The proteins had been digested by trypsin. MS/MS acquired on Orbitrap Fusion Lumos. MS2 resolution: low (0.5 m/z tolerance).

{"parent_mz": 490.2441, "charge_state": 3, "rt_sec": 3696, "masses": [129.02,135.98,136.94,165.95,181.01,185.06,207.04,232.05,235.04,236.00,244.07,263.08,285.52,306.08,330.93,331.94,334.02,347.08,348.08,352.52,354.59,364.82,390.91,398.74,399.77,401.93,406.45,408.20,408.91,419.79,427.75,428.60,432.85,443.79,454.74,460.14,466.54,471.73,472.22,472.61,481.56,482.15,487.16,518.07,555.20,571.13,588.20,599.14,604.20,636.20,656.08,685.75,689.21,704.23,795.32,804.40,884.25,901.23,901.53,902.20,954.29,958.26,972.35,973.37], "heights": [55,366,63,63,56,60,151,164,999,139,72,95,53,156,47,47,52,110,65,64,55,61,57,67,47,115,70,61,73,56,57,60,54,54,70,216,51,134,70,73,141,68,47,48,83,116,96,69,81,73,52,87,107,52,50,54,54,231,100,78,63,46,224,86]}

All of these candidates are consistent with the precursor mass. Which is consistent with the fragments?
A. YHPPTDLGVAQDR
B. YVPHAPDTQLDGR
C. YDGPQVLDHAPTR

B: YVPHAPDTQLDGR. Matched b and y fragment ions: 1 for A, 13 for B and 3 for C.

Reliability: almost certain
Interpreted peaks: [(135.98, "Imm-Y"), (232.05, "y2"), (235.04, "a2"), (263.08, "b2"), (347.08, "y3"), (460.14, "y4"), (555.20, "y10++"), (571.13, "y5-NH3"), (588.20, "y5"), (604.20, "y11++"), (689.21, "y6"), (804.40, "y7"), (901.23, "y8"), (972.35, "y9"), (973.37, "y9 M+1")]